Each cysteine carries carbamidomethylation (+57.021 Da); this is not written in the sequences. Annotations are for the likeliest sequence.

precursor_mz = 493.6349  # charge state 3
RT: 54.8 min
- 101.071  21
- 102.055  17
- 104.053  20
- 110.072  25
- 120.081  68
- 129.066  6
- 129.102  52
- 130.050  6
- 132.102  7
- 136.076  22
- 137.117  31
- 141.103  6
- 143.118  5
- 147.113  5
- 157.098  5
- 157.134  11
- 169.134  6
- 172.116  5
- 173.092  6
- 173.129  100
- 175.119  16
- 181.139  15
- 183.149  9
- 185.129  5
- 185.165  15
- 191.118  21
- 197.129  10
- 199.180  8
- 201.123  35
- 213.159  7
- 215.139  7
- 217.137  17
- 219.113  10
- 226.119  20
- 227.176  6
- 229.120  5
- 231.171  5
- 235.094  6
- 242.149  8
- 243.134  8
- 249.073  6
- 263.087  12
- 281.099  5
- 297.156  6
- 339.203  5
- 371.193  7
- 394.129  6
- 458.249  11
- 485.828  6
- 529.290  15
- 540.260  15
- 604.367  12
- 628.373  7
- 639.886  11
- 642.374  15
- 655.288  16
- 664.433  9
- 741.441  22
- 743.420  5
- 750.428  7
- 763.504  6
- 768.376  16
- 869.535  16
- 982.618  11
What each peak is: 175.119 [y1]; 458.249 [y3]; 529.290 [y4]; 642.374 [y5]; 741.441 [y6]; 869.535 [y7]; 982.618 [y8]; 604.367 [y10²⁺]; 639.886 [y11²⁺]; 201.123 [b2]; 173.129 [a2]; 297.156 [APQ internal]; 339.203 [PQI internal]; 101.071 [immonium Q]
Call: SLAPQIKVIAPWR (very strong, 99%)
Formula: C70H115N19O16; Error: +4.0 ppm; Intensity explained: 33%; Backbone bonds with an ion: 9 of 12; Organism: Homo sapiens; Observed mass: 1477.883 Da

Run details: Organism: Homo sapiens. Sample conditions: strain: MCF-7; material: cell lysate; method: SILAC, Q Exactive; silac pair: MCF-7 vs MCF-7 control. Fragmentation method: HCD.